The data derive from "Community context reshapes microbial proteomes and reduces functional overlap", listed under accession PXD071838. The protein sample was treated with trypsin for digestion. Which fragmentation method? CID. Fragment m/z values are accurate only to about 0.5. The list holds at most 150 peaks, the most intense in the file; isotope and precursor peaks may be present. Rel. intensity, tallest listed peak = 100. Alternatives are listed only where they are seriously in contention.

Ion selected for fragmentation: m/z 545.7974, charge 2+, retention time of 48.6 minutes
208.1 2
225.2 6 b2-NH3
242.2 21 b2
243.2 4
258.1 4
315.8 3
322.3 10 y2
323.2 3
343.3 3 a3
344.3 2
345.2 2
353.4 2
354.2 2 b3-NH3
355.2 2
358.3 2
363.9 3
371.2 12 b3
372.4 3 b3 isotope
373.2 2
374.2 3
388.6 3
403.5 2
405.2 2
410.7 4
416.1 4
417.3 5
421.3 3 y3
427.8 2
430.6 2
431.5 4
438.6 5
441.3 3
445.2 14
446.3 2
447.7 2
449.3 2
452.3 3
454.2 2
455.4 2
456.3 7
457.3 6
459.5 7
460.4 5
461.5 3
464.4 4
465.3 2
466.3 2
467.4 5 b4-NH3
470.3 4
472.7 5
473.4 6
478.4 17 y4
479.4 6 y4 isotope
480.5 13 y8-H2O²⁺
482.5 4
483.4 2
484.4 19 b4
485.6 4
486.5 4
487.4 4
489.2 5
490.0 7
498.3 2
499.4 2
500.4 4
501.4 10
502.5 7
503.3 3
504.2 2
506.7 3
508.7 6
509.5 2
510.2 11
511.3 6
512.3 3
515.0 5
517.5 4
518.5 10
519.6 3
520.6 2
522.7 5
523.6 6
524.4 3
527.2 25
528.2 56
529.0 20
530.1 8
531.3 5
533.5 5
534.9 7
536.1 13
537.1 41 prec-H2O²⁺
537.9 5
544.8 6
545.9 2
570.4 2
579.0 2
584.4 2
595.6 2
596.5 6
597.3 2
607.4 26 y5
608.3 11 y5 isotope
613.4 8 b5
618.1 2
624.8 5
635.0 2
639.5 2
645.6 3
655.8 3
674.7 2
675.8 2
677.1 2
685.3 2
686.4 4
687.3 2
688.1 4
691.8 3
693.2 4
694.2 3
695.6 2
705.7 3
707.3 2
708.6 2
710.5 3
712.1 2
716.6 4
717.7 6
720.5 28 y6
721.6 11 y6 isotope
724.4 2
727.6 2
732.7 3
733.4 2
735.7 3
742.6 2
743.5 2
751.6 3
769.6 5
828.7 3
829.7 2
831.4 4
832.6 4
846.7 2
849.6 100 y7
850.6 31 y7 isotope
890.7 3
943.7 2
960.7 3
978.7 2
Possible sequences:
1. LQEIEGVFR - 0.99
PTMs: none
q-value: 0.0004
Protein: D-3-phosphoglycerate dehydrogenase (SAMN02745229_00406, A0A1M5SUT6)
Taxon: Butyrivibrio fibrisolvens
Observed mass: 1089.580 Da